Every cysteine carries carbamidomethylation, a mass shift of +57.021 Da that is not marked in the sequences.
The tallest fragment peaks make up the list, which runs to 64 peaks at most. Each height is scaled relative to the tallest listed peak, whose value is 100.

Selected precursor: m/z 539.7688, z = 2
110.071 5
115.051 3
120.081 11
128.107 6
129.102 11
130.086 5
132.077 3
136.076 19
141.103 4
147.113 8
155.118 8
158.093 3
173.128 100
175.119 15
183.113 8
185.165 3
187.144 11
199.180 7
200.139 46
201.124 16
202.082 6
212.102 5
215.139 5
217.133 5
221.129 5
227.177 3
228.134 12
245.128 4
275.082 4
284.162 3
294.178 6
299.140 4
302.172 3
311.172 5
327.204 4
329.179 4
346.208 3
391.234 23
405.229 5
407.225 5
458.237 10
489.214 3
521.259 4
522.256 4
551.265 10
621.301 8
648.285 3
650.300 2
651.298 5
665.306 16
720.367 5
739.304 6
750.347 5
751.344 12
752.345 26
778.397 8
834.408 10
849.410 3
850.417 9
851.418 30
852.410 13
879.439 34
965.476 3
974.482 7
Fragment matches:
| m/z | ion |
|---|---|
| 175.119 | y1+ +R |
| 720.367 | y6+ |
| 834.408 | y7+ +N |
| 245.128 | b2+ +FP |
| 458.237 | b4+ +NV |
| 621.301 | b5+ +Y |
| 158.093 | y1-NH3+ |
| 217.133 | a2+ |
| 120.081 | immonium F |
| 136.076 | immonium Y |
Ranked matches: {"FPNVYPGER": 0.80}
Precursor neutral mass: 1077.523 Da

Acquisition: The sample originates from Homo sapiens. Conditions of this sample: material: urine; method: Orbitrap Exploris 480, FAIMS 3 compensation voltages, 180 min gradient. Peptides were produced with trypsin as the protease. Frag. method: HCD.